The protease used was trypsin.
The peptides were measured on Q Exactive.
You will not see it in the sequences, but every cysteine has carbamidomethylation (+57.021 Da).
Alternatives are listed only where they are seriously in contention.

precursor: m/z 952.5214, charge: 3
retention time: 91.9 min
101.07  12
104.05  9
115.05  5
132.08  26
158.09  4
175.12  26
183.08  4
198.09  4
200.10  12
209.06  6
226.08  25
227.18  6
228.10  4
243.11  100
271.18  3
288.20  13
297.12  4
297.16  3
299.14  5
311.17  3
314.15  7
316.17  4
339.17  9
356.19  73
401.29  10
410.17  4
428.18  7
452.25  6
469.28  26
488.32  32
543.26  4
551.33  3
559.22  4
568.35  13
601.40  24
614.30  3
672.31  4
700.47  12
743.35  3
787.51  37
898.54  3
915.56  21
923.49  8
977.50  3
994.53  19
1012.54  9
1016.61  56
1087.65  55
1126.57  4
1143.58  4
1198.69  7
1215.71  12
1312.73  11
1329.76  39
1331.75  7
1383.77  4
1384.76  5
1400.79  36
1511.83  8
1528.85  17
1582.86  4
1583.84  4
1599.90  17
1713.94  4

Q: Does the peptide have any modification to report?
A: No, there is none to report.

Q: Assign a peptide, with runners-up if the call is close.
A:
#1 NQILVQSGTAMLAQANQATQSVLSLLR, firm

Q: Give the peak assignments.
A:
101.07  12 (Q immonium)
104.05  9 (M immonium)
115.05  5 (?)
132.08  26 (?)
158.09  4 (y1-17)
175.12  26 (y1)
183.08  4 (?)
198.09  4 (?)
200.10  12 (int(AQ))
209.06  6 (?)
226.08  25 (b2-17)
227.18  6 (int(IL))
228.10  4 (?)
243.11  100 (b2)
271.18  3 (y2-17)
288.20  13 (y2)
297.12  4 (?)
297.16  3 (?)
299.14  5 (?)
311.17  3 (?)
314.15  7 (int(QAN))
316.17  4 (int(AML))
339.17  9 (b3-17)
356.19  73 (b3)
401.29  10 (y3)
410.17  4 (?)
428.18  7 (?)
452.25  6 (b4-17)
469.28  26 (b4)
488.32  32 (y4)
543.26  4 (?)
551.33  3 (b5-17)
559.22  4 (?)
568.35  13 (b5)
601.40  24 (y5)
614.30  3 (?)
672.31  4 (?)
700.47  12 (y6)
743.35  3 (?)
787.51  37 (y7)
898.54  3 (y8-17)
915.56  21 (y8)
923.49  8 (b9-18)
977.50  3 (?)
994.53  19 (b10-18)
1012.54  9 (b10)
1016.61  56 (y9)
1087.65  55 (y10)
1126.57  4 (b11-17)
1143.58  4 (b11)
1198.69  7 (y11-17)
1215.71  12 (y11)
1312.73  11 (y12-17)
1329.76  39 (y12)
1331.75  7 (?)
1383.77  4 (y13-17)
1384.76  5 (y13-17 isotope)
1400.79  36 (y13)
1511.83  8 (y14-17)
1528.85  17 (y14)
1582.86  4 (y15-17)
1583.84  4 (?)
1599.90  17 (y15)
1713.94  4 (?)

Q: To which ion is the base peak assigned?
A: That peak, m/z 243.11, is b2: the first 2 residues (NQ), charge 1+.

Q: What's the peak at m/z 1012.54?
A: The peak at m/z 1012.54 is b10: the first 10 residues (NQILVQSGTA), charge 1+.